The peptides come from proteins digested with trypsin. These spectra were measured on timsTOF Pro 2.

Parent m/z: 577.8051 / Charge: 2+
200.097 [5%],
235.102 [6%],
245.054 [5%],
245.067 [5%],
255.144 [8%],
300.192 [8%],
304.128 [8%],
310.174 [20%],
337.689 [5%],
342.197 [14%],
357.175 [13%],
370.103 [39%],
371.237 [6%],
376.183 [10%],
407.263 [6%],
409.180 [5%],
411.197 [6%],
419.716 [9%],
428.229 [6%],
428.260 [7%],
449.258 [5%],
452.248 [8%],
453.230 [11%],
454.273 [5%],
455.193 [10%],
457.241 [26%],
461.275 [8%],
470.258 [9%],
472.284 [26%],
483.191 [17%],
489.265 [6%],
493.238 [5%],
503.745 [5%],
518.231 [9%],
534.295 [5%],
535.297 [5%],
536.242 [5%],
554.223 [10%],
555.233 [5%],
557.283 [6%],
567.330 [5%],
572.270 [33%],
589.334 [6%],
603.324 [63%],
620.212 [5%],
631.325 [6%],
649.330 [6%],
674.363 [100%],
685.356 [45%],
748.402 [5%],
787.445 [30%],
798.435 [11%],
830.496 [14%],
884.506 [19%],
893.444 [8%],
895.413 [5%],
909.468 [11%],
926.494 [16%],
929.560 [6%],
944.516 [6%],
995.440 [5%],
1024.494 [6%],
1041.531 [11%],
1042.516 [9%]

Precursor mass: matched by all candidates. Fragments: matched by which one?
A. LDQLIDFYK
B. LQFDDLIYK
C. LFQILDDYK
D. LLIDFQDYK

It is A, LDQLIDFYK. Count of matched b and y ions: 8 for A, 3 for B, 2 for C and 2 for D.

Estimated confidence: 0.99
What each peak is:
310.174,y2
342.197,internal LID
357.175,b3
376.183,internal IDF
452.248,b4-H2O
453.230,b4-NH3
457.241,y3
470.258,b4
489.265,internal LIDF
572.270,y4
685.356,y5
798.435,y6
909.468,y7-NH3
926.494,y7
1024.494,y8-NH3